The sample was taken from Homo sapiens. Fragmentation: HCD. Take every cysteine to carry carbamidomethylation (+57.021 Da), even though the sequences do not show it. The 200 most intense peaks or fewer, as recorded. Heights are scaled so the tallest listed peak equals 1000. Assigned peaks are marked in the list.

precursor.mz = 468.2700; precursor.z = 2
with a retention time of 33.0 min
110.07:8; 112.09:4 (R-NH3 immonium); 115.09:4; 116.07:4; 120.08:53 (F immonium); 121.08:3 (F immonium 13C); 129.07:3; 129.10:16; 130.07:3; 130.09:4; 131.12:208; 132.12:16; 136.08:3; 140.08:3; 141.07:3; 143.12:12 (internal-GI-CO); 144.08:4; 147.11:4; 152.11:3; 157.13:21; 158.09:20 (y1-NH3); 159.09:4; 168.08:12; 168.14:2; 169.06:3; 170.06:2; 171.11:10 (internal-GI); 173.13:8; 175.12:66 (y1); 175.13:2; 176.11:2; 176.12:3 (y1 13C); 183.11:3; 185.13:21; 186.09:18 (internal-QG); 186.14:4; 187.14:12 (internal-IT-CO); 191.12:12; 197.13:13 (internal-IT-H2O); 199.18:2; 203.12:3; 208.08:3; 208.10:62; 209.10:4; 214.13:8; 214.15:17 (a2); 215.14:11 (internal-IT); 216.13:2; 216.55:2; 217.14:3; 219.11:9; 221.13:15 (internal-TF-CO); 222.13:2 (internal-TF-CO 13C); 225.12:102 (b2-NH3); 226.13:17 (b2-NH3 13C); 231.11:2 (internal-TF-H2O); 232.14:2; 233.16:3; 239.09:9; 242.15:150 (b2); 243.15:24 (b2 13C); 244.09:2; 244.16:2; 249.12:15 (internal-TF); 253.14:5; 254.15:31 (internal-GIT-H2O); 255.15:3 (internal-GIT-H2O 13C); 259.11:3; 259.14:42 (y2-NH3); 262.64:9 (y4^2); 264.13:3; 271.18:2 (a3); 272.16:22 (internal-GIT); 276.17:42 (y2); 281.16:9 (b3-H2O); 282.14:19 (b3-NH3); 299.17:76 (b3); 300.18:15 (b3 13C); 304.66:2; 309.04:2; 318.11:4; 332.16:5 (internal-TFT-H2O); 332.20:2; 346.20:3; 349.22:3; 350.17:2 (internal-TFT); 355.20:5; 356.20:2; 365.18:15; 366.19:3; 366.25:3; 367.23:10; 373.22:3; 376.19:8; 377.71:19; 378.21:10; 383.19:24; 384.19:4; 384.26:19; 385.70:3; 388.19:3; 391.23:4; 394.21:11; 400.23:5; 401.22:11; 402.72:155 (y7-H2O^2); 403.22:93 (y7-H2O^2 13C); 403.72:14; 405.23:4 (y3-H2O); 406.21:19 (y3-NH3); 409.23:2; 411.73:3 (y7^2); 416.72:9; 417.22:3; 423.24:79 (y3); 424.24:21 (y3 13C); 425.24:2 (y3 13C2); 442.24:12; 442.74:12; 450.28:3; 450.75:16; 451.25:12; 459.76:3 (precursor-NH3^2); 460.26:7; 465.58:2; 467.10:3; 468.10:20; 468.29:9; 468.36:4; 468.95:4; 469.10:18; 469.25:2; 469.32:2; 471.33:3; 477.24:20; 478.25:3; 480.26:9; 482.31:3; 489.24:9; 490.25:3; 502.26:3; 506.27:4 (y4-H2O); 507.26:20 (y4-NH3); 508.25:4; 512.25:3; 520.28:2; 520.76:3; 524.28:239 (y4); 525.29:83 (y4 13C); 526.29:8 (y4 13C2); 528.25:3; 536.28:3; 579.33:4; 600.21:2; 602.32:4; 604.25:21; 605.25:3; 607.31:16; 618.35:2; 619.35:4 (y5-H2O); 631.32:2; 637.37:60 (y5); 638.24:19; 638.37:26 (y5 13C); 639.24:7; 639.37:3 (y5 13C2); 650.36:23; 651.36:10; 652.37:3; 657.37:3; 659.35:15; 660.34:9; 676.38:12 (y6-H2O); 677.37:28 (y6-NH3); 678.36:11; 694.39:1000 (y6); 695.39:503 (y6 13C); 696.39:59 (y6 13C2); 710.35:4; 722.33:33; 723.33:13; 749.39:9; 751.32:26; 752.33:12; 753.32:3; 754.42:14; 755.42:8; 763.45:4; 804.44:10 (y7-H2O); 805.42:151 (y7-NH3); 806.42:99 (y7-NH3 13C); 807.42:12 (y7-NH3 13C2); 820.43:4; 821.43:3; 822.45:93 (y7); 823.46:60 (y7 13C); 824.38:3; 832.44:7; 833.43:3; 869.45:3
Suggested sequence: LQGITFTR (near certain)
Modifications: none
Formula: C42H70N12O12
Theoretical neutral mass: 934.5236 Da
Mass error: +2.0 ppm
Explained intensity: 75%
Bond coverage: 7 of 7
Protein's organism: Homo sapiens
Measured neutral mass: 934.525 Da